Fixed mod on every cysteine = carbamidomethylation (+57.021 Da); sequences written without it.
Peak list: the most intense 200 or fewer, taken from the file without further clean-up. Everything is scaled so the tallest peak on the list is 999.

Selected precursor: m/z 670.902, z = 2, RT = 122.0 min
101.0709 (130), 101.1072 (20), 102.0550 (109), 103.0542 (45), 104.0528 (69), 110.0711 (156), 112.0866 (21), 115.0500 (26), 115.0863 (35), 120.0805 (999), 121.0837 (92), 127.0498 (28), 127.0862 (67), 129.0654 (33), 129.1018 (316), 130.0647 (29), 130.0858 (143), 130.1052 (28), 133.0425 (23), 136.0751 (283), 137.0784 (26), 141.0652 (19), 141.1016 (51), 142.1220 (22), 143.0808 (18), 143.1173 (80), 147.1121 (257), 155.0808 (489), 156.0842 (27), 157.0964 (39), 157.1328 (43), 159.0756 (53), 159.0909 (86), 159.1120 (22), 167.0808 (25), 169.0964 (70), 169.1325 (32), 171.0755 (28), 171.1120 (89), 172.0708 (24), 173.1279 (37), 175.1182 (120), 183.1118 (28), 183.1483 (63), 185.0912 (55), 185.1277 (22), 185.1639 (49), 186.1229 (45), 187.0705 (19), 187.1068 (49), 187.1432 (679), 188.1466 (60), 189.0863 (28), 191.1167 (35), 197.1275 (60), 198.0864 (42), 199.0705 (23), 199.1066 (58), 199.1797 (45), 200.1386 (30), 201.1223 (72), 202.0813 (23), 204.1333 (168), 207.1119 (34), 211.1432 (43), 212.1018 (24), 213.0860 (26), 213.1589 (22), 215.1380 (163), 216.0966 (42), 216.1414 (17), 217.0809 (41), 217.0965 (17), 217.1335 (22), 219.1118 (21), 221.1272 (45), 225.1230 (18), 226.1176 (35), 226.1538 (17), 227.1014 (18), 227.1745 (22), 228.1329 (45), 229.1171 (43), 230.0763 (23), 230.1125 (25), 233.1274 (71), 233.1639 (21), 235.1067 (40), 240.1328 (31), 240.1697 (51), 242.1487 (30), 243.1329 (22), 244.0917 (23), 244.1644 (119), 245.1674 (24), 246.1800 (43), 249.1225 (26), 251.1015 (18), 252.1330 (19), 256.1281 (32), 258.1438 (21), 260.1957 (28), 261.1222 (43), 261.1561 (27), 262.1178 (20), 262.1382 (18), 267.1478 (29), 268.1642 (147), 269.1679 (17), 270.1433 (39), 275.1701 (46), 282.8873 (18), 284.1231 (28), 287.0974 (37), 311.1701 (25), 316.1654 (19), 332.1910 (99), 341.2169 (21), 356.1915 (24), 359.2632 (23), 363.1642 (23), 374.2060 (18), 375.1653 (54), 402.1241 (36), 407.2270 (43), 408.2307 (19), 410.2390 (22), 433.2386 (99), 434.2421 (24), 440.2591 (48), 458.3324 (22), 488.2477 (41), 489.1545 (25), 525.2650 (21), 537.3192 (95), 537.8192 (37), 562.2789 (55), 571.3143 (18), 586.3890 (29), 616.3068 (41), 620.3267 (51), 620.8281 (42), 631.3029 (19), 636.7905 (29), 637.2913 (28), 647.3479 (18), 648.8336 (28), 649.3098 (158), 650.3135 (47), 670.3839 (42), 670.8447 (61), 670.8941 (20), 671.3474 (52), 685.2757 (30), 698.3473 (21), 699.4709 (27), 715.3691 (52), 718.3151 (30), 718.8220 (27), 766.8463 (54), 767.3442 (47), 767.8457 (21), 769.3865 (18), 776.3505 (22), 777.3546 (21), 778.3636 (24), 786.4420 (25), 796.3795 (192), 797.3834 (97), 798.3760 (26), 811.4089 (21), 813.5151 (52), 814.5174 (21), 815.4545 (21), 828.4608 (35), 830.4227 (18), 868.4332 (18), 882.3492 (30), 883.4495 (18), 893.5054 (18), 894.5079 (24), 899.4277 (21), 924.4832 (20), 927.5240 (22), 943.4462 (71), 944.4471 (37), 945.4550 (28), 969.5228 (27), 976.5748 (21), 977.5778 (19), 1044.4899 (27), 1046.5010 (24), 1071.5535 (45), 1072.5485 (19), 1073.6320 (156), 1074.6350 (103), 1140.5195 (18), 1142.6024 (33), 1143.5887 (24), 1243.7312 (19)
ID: PGLPYNIQVLVK (confident)
Mods: none; Formula: C64H105N15O16; Calculated mass: 1339.7864 Da; Bonds covered: 11 of 11; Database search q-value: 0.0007; Source protein: Complement component 5 (c5, A0A671TKG8); Protein's organism: Sparus aurata; Neutral mass: 1339.789 Da; Residues whose order the peaks leave open: none
Fragment assignments: 147.1121 y1; 246.1800 y2; 359.2632 y3; 458.3324 y4; 586.3890 y5; 699.4709 y6; 813.5151 y7; 976.5748 y8; 1073.6320 y9; 537.3192 y9++; 1243.7312 y11; 155.0808 b2; 268.1642 b3; 129.1018 y1-H2O; 130.0858 y1-NH3; 127.0862 a2; 240.1697 a3; 670.8941 p++; 341.2169 internal IQV; 356.1915 internal NIQ; 374.2060 internal LPY; 375.1653 internal PYN; 488.2477 internal LPYN; 616.3068 internal PYNIQ; 715.3691 internal PYNIQV; 101.0709 immonium Q; 101.1072 immonium K; 136.0751 immonium Y; 130.1052 y1-H2O isotope; 137.0784 immonium Y isotope; 156.0842 b2 isotope; 269.1679 b3 isotope; 537.8192 y9++ isotope; 814.5174 y7 isotope; 977.5778 y8 isotope; 1074.6350 y9 isotope

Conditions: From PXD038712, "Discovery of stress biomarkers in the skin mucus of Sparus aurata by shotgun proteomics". Material from Sparus aurata was analysed. The sample: material: skin mucus; treatment: hypoxia. Enzyme used for proteolysis: trypsin. Instrument used: Q Exactive.